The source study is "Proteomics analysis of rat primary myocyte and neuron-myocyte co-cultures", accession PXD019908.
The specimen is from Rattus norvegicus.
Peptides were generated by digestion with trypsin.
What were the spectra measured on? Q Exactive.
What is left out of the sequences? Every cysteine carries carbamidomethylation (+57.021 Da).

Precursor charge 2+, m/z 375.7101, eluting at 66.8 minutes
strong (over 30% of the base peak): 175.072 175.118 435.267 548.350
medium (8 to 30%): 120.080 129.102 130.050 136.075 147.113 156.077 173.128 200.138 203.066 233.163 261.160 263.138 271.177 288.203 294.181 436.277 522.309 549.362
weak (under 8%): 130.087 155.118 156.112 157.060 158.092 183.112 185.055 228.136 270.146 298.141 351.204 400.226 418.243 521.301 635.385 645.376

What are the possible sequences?
KAAEGFK (confidence 0.98)

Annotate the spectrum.
y1 (147.11), y2 (294.18), y3 (351.20), b2 (200.14), b3 (271.18), b4 (400.23), y1-H2O (129.10), y1-NH3 (130.09), b2-NH3 (183.11), Imm-F (120.08)

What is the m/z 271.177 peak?
m/z 271.177 is b3: the first 3 residues (KAA), charge 1+.

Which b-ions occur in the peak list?
b2, b3 and b4.

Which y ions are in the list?
y1, y2 and y3.

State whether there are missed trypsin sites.
It contains 1, located after K1.